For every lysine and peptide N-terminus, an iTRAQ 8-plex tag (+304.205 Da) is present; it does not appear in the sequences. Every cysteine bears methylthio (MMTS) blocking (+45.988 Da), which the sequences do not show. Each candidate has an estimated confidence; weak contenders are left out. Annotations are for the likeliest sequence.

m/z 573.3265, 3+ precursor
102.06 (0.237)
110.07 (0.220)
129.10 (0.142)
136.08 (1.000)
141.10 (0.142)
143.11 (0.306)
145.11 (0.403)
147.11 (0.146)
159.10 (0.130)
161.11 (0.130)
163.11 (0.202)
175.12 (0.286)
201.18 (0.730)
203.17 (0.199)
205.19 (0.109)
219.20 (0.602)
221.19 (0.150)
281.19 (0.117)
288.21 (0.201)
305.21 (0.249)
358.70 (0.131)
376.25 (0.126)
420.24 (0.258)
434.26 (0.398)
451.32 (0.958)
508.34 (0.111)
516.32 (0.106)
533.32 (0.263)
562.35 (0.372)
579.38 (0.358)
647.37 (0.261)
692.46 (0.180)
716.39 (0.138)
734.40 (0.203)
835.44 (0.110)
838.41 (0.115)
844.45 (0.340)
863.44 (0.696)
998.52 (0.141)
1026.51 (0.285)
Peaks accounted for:
136.08,immonium Y
305.21,cleaved tag
434.26,b1
451.32,y1
533.32,b2
562.35,y2-NH3
579.38,y2
647.37,b3
692.46,y3
716.39,b4-H2O
734.40,b4
835.44,a5
863.44,b5
998.52,a6
1026.51,b6
Suggested sequence: EVNSEYLQK
ID confidence: very strong, 99%
Modifications: only the fixed ones
Molecular formula: C62[13C]14H124N18[15N]2O24
Monoisotopic mass: 1716.9508 Da
Order not fixed by the main ion series: none

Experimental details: Species listed for the study: Lupinus albus and Lupinus mutabilis. Experimental condition: material: embryonic axes; time: 96 h in vitro culture; medium: Heller medium. The sample was digested using trypsin. MS/MS acquired on Q Exactive.